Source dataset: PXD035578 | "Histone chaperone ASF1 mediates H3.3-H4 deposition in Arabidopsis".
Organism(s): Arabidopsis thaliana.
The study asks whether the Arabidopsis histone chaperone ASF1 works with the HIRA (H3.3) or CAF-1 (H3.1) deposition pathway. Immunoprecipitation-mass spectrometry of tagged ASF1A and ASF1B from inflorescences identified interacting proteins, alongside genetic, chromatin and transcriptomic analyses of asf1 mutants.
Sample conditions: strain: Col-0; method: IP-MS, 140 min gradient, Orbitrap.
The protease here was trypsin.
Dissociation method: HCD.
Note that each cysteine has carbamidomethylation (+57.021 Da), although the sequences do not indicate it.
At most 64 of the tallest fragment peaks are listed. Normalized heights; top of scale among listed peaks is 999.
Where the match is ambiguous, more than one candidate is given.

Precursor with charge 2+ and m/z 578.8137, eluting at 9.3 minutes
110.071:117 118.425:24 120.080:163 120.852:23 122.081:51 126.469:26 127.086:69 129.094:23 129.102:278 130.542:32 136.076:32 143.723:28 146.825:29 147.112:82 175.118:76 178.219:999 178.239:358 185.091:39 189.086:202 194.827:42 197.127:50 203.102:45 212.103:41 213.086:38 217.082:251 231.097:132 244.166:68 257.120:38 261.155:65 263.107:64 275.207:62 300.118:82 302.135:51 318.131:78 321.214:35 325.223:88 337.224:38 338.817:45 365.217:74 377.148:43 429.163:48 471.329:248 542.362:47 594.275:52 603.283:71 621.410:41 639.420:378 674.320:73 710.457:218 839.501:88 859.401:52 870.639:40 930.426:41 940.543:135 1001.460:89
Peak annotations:
y1+ +K 147.112
y2+ +K 275.207
y4+ +PV 471.329
y5+ +A 542.362
y6+ +P 639.420
y7+ +A 710.457
y8+ +E 839.501
y9+ +T 940.543
b2+ +SE 217.082
b3+ +T 318.131
y1-H2O+ 129.102
b3-H2O+ 300.118
b4-H2O+ 429.163
a2+ 189.086
TEA internal 302.135
PVK internal 325.223
PAPV internal 365.217
Top hit: SETEAPAPVKK [very high, 99%]
Mass error: -0.6 ppm
Explained intensity: 42%
Bond coverage: 8 of 10
Cleavage: one end was not made by the enzyme
Order taken from the database: S1-E2, P8-V9